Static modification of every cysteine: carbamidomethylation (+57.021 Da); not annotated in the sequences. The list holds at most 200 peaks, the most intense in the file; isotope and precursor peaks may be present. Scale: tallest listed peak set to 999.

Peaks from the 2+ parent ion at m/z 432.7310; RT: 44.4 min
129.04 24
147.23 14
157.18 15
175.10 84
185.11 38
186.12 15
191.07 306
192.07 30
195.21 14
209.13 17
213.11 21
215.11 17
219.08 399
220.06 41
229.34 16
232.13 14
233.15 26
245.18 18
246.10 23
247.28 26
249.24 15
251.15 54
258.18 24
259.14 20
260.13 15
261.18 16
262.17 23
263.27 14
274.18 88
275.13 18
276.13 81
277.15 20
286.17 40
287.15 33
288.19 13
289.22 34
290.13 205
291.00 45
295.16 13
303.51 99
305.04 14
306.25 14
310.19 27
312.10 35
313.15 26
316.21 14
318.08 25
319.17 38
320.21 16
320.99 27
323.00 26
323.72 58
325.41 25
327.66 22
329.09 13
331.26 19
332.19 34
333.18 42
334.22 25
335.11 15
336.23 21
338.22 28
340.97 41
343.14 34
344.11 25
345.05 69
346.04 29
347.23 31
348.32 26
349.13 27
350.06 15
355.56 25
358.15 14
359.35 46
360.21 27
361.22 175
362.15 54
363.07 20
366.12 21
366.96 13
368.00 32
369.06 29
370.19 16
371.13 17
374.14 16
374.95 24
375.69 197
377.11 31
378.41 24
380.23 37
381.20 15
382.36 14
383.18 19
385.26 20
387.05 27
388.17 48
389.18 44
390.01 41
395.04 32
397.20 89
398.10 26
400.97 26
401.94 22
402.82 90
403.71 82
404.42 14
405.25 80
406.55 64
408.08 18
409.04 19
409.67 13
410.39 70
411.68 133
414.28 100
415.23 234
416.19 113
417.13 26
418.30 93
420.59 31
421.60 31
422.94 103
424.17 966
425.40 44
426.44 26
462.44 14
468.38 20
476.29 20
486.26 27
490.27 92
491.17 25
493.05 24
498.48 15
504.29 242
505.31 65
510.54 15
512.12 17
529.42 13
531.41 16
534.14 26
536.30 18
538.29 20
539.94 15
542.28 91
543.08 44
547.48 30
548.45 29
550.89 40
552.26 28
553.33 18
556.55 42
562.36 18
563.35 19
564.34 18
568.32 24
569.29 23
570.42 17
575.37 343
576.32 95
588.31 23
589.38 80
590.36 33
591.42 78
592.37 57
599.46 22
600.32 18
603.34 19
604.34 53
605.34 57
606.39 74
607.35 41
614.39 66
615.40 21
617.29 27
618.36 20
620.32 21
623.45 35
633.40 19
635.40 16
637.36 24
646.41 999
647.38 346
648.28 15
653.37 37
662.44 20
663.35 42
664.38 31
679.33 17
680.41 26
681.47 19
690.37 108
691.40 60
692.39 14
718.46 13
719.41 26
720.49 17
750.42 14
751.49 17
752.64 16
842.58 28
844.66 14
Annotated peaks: 175.10 is y1 +R | 276.13 is y2 +T | 504.29 is y4 +EV | 575.37 is y5 +A | 646.41 is y6 +A | 397.20 is y7 2+ +F | 219.08 is b2 +AF | 290.13 is b3 +A | 361.22 is b4 +A | 490.27 is b5 +E | 589.38 is b6 +V | 690.37 is b7 +T | 486.26 is y4-H2O | 191.07 is a2 | 262.17 is a3 | 424.17 is precursor-H2O 2+ | 362.15 is b4 iso1 | 491.17 is b5 iso1 | 505.31 is y4 iso1 | 576.32 is y5 iso1 | 590.36 is b6 iso1 | 647.38 is y6 iso1 | 691.40 is b7 iso1
Suggested sequence: AFAAEVTR (0.99)
Molecular formula: C38H61N11O12; Theoretical neutral mass: 863.4501 Da; Precursor mass error: -3.1 ppm; Backbone bonds with an ion: 7 of 7; Source protein: histidine kinase (MXAN_6735, Q1CXM1); Protein's organism: Myxococcus xanthus; Observed mass: 863.447 Da; Order not fixed by the main ion series: none

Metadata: The biological material was derived from Myxococcus xanthus DK 1622. Digestion was done with trypsin. Spectra were recorded on LTQ Orbitrap Velos using CID fragmentation. The fragment scans are low resolution (about ±0.5 m/z).